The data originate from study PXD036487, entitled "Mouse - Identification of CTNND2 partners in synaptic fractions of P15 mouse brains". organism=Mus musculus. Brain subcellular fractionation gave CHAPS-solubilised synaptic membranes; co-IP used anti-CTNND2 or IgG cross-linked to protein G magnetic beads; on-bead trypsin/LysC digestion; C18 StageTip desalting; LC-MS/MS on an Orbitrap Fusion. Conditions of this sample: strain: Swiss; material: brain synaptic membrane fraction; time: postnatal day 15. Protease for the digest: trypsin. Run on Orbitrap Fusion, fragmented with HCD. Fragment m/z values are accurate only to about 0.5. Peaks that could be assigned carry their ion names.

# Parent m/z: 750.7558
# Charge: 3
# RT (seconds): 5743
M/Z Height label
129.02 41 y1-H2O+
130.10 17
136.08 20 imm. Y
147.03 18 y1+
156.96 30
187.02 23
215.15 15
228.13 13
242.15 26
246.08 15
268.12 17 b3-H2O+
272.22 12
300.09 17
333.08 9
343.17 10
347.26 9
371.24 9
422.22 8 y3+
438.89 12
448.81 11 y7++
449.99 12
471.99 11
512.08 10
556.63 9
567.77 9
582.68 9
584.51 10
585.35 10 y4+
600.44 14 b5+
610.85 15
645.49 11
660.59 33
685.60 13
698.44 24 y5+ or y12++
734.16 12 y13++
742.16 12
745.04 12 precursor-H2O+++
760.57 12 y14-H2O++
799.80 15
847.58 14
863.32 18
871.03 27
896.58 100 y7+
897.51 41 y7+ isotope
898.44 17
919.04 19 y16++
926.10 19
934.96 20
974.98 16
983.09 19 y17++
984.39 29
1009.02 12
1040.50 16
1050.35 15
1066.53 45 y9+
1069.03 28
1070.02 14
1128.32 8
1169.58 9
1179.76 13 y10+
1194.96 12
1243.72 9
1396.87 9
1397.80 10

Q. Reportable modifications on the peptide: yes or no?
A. None to report.

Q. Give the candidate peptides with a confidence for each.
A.
1) ATLQWIAASELGIPTIYFKK	confident

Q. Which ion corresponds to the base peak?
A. Ion: y7+. m/z: 896.58. Corresponds to the last 7 residues (PTIYFKK), charge 1+.

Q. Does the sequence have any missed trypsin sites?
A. Count: 1. Location: after K19.

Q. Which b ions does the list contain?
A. b5.

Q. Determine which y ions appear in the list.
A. y1, y3, y4, y7, y9, y10, y13, y16 and y17.